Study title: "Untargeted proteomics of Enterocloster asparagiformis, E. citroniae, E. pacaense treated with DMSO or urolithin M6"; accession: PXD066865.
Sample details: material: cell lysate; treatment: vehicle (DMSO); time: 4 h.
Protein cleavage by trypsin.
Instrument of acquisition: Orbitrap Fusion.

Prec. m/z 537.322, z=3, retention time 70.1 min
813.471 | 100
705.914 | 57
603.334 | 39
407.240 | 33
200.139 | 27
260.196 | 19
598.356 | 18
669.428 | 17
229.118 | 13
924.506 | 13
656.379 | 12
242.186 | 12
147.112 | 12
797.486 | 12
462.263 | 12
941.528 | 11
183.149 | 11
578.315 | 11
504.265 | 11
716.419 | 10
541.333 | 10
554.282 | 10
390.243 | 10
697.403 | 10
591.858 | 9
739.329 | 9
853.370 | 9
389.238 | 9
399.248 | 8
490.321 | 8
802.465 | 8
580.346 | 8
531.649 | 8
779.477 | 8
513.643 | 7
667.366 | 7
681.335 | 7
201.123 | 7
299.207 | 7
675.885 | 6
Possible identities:
* AKVELKQPIVDEIK (prob. 0.99)
Source protein: Large ribosomal subunit protein uL10 (rplJ, C0DBQ7) | Location: 2-15 | Species: [Clostridium] asparagiforme | Observed mass: 1608.944 Da | Order not shown by the fragments: none
Ion assignments:
  147.11 y1
  260.20 y2
  389.24 y3
  504.27 y4
  603.33 y5
  716.42 y6
  813.47 y7
  407.24 y7++
  941.53 y8
  591.86 y10++
  656.38 y11++
  705.91 y12++
  513.64 y13+++
  200.14 b2
  299.21 b3
  541.33 b5
  669.43 b6
  797.49 b7
  399.25 b7++
  675.89 b12++
  242.19 y2-H2O
  924.51 y8-NH3
  462.26 y8-H2O++
  697.40 y12-NH3++
  779.48 b7-H2O
  390.24 b7-H2O++
  667.37 b12-NH3++
  531.65 prec-NH3+++
  201.12 internal VE-CO
  229.12 internal VE
  554.28 internal PIVDE